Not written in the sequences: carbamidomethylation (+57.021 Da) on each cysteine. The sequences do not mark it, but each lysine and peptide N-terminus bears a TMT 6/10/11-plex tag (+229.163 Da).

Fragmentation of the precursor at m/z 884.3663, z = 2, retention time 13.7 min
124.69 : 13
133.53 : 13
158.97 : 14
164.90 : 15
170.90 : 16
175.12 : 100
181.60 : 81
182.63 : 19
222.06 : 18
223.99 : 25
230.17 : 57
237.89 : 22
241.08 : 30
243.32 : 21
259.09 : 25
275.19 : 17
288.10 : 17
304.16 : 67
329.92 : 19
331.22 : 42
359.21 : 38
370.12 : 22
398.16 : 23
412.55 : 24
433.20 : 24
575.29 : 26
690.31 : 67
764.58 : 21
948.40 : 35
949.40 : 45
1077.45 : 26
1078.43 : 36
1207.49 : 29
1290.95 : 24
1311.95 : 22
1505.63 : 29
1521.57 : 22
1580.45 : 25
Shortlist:
#1 ESEDEEEEEEER - 0.99
Monoisotopic mass: 1766.7169 Da
Matched intensity: 41%
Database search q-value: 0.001
Protein: Transmembrane protein 132E (Tmem132e, A0A096MJF9)
Protein positions: 567-578
Order not shown by the fragments: S2-E3
Marked peaks:
y1: 175.12
y2: 304.16
y3: 433.20
b1: 359.21
b3: 575.29
b4: 690.31
b6: 948.40
b7: 1077.45
a1: 331.22
tag ion: 230.17

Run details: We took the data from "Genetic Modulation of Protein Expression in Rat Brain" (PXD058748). The sample originates from Rattus norvegicus. Sample details: material: whole brain. For digestion, trypsin was used. Fragment spectra were generated by HCD and measured on Orbitrap Fusion.